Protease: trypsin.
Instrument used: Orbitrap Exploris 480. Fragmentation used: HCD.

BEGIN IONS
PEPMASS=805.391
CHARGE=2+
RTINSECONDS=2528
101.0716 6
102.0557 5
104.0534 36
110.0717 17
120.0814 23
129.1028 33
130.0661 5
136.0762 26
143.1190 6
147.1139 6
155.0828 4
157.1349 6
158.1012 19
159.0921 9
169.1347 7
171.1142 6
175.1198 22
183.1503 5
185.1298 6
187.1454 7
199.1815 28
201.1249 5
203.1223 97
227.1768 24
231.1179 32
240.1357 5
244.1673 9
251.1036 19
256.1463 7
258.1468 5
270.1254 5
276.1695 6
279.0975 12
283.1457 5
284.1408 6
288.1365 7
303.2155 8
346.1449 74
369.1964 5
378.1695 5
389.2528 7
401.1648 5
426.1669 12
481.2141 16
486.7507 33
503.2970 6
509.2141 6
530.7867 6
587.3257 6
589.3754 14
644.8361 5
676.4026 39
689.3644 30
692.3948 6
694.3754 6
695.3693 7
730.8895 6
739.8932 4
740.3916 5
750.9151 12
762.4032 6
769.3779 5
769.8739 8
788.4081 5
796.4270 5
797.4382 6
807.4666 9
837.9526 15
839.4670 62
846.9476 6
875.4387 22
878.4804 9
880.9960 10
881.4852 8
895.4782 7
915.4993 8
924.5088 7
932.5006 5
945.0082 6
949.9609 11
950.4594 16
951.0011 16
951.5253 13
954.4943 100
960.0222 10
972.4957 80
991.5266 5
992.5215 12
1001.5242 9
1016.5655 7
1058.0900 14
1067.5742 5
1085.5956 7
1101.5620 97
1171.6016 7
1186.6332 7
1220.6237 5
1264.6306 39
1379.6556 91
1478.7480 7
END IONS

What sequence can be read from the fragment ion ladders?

The precursor's neutral mass is 1608.767 Da, given m/z 805.391 and charge 2+.

Starting from water plus a proton (19.018), the y series reads from the C-terminus:
y1 175.1198: +156.1020 = R
y2 276.1695: +101.0497 = T
y3 389.2528: +113.0833 = L/I
y5 589.3754: +200.1226 = maybe L/I + S, or T + V; order not shown
y6 676.4026: +87.0272 = S
y7 839.4670: +163.0644 = Y
y8 954.4943: +115.0273 = D
y9 1101.5620: +147.0677 = F
y10 1264.6306: +163.0686 = Y
y11 1379.6556: +115.0250 = D
From the final y ion to the whole peptide (MH+): 230.12 = maybe M + V; order not shown

b series | from N-terminus | start H+ (1.007):
b2 231.1179: +230.1106 = maybe M + V; order not shown
b3 346.1449: +115.0270 = D
b4 509.2141: +163.0692 = Y

Reading, N- to C-terminus: {230.1106}DYFDYS{200.1226}LTR (unresolved stretches are given as masses). Mass does not tell L from I, so L stands for either.

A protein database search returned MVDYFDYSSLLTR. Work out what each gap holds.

MV accounts for the 230.1106 gap (calc. 230.109).
SL accounts for the 200.1226 gap (calc. 200.116).
The whole peptide comes to 1608.749 Da, against 1608.767 measured.

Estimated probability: 99%
Annotation: [(954.4943, "y8"), (1101.5620, "y9"), (203.1223, "a2"), (1379.6556, "y11"), (346.1449, "b3"), (839.4670, "y7"), (676.4026, "y6"), (1264.6306, "y10"), (104.0534, "Imm-M"), (231.1179, "b2"), (136.0762, "Imm-Y"), (120.0814, "Imm-F"), (175.1198, "y1"), (251.1036, "internal-YS"), (481.2141, "a4"), (589.3754, "y5"), (279.0975, "internal-DY"), (426.1669, "internal-DYF"), (389.2528, "y3"), (276.1695, "y2"), (509.2141, "b4"), (378.1695, "internal-VDY"), (201.1249, "internal-SL")]
Probably co-isolated: LLVDPELERGHLQLFSALTIPWGEAEKR, 4+, precursor 805.20. Ions: b2 227.1768, y2 303.2155, y4 503.2970, y6 689.3644, y7 875.4387, y8 972.4957, y10 1186.6332